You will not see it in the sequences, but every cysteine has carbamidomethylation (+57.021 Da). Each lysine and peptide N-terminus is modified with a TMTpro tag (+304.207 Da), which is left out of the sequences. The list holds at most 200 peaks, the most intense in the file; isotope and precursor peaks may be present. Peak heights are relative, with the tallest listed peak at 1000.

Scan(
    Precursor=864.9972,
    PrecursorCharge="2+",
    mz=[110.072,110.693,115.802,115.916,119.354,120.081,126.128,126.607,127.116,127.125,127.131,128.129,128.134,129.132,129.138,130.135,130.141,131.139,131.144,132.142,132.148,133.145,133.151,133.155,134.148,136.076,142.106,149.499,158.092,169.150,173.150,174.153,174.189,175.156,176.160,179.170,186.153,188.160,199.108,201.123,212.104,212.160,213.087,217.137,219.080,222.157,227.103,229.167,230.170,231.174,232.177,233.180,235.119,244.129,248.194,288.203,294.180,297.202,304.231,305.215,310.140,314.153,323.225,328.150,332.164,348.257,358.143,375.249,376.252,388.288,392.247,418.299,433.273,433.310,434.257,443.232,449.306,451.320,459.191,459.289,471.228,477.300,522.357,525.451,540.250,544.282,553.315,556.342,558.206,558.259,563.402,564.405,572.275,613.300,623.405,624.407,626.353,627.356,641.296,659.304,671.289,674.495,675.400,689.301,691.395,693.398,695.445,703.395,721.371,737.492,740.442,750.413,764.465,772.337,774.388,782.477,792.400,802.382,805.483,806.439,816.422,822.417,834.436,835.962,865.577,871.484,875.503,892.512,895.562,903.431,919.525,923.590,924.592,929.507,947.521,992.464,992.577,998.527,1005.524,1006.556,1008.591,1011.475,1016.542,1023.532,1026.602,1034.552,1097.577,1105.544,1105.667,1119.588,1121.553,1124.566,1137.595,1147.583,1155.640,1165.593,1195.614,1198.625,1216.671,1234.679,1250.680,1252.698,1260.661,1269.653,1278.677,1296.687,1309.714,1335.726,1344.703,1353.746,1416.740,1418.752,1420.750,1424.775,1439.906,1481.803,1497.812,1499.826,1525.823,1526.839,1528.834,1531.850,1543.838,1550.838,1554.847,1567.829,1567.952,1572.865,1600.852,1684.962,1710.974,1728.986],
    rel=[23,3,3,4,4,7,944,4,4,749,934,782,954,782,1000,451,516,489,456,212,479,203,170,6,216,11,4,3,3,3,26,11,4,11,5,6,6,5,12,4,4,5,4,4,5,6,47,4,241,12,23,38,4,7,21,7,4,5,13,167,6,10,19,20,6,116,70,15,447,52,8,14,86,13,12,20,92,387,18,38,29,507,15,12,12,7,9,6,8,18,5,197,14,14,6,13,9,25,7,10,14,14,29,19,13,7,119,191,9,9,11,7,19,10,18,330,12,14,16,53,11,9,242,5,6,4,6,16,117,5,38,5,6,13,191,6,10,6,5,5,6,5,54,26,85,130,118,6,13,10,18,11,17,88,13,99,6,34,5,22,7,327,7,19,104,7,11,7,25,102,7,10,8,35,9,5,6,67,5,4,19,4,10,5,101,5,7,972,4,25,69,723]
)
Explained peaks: y(1) (451.320), y(2) (564.405), y(3) (695.445), y(4) (782.477), y(5) (895.562), y(6) (1026.602), y(7) (1155.640), y(8) (1252.698), y(9) (1353.746), b(1) (376.252), b(2) (477.300), b(4) (703.395), b(5) (834.436), b(6) (947.521), b(7) (1034.552), b(8) (1165.593), b(9) (1278.677), y(1)-H2O (433.310), y(4)-H2O (764.465), y(6)-H2O (1008.591), y(8)-H2O (1234.679), y(9)-H2O (1335.726), b(2)-H2O (459.289), b(3)-H2O (556.342), b(5)-H2O (816.422), b(6)-H2O (929.507), b(7)-H2O (1016.542), b(8)-H2O (1147.583), b(9)-H2O (1260.661), a(1) (348.257), a(2) (449.306), a(4) (675.400), a(5) (806.439), a(6) (919.525), a(7) (1006.556), a(8) (1137.595), a(9) (1250.680), p (1728.986), internal TP (199.108), internal IS (201.123), internal SM (219.080), internal PE (227.103), internal TPE-H2O (310.140), internal MIS-H2O (314.153), internal TPE (328.150), internal MIS (332.164), internal PEM (358.143), internal TPEM (459.191), internal PEMI (471.228), internal PEMIS (558.259), internal PEMISM (689.301), tag ion (305.215), tag reporter (126.128), tag reporter (127.125), tag reporter (127.131), tag reporter (128.129), tag reporter (128.134), tag reporter (129.132), tag reporter (129.138), tag reporter (130.135), tag reporter (130.141), tag reporter (131.139), tag reporter (131.144), tag reporter (132.142), tag reporter (132.148), tag reporter (133.145), tag reporter (133.151), tag reporter (133.155), tag reporter (134.148)
Potential peptides:
  ATPEMISMLK: 0.99
Modifications: only the fixed ones; Error: -0.7 ppm; Protein's organism: Python bivittatus; Residues whose order the peaks leave open: none

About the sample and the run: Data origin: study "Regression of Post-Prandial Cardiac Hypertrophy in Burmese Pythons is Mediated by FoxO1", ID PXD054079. The material is from Python bivittatus. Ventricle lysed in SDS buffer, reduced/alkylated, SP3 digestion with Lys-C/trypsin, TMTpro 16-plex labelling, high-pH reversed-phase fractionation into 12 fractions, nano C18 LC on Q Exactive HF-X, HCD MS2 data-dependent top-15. Conditions of this sample: material: heart ventricle tissue; mixed: pooled feeding timepoints (TMT multiplex). Digestion of the proteins employed trypsin. The mass spectrometer used for acquisition was Q Exactive HF-X. Charge deconvolution was applied to those fragments whose charge was readable.